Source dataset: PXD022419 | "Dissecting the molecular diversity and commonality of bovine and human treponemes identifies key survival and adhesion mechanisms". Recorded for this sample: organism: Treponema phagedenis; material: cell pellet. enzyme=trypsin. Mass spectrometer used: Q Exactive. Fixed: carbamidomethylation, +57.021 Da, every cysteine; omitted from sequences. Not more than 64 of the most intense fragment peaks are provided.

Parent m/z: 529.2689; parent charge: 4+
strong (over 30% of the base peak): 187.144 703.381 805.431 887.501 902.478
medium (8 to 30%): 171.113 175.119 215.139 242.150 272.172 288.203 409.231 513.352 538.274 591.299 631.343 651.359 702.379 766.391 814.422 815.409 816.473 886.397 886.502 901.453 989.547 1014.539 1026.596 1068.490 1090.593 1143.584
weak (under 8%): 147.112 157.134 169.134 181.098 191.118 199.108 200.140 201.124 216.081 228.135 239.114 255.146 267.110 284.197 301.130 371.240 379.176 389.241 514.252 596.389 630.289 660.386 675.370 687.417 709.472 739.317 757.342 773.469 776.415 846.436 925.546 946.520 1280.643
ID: TLFATHYHELSYLEHPR 0.99
Elemental formula: C98H140N26O27
Explained intensity: 27%
Bond coverage: 11 of 16
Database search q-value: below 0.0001
Protein: DNA mismatch repair protein MutS (mutS, A0A0B7GVD8)
Observed mass: 2113.046 Da
Stretches of unproven order: T1-L2, F3-Y7
Fragment ions:
y1: 175.119
y2: 272.172
y3: 409.231
y4: 538.274
y5: 651.359
y6: 814.422
y7: 901.453
y8: 1014.539
y9: 1143.584
y10: 1280.643
b2: 215.139
y2-NH3: 255.146
a2: 187.144
Probably mixed in: AVINVTSEIM(ox)PLKR [z=3] - b2 171.113, b3 284.197, y4 513.352, y5 660.386, y6 773.469, y8 989.547, y9 1090.593